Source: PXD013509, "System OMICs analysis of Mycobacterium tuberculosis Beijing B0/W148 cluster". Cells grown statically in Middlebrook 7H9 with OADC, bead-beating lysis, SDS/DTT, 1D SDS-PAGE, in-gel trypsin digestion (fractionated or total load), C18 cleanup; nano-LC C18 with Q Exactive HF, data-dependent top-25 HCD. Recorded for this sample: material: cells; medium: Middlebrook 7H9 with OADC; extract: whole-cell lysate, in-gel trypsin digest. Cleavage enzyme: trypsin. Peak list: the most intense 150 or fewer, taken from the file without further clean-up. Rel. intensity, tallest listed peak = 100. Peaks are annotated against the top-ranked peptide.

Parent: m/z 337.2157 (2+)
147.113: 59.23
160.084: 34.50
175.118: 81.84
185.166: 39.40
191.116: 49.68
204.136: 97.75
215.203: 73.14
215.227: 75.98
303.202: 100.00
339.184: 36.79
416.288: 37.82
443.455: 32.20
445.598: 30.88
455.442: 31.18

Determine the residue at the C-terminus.
Residue: lysine (K).

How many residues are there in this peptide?
Number of residues: 7.

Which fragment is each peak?
147.113 y1+ +K, 204.136 y2+ +G, 303.202 y3+ +V, 416.288 y4+ +I

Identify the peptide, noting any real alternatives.
SGLIVGK - secure, 99%